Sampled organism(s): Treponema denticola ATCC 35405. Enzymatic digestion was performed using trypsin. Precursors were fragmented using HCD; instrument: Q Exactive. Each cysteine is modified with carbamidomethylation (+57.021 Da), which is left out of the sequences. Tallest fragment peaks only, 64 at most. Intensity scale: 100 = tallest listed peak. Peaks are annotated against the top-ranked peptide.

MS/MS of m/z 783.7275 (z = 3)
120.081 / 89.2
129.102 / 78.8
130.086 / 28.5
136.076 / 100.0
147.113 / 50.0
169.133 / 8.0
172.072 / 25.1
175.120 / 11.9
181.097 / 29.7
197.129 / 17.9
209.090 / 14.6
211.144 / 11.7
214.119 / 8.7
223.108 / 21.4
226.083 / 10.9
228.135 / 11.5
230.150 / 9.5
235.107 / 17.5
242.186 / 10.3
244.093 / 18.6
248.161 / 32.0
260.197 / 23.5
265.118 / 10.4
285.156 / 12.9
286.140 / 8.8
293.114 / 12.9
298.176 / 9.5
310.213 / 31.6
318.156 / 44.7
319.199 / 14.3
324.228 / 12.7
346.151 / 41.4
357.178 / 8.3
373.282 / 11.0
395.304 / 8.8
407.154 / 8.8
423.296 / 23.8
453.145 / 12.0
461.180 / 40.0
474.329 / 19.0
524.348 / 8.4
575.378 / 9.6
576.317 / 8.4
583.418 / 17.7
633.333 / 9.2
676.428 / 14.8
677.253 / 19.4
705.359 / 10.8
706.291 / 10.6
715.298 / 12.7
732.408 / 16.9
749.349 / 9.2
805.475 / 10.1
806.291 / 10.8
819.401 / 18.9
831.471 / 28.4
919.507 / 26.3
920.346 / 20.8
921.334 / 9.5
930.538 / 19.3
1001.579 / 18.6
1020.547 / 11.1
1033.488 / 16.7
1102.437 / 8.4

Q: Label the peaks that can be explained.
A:
- 120.081: immonium F
- 129.102: y1-H2O
- 130.086: y1-NH3
- 136.076: immonium Y
- 147.113: y1
- 172.072: b2
- 242.186: y2-H2O
- 260.197: y2
- 285.156: b3
- 373.282: y3
- 407.154: int YEN
- 474.329: y4
- 575.378: y5
- 576.317: b5
- 676.428: y6
- 705.359: b6
- 805.475: y7
- 819.401: b7
- 919.507: y8
- 1033.488: b9

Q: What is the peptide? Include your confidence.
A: GNIKYENVDFSYNETTTILK
Posterior probability: 99%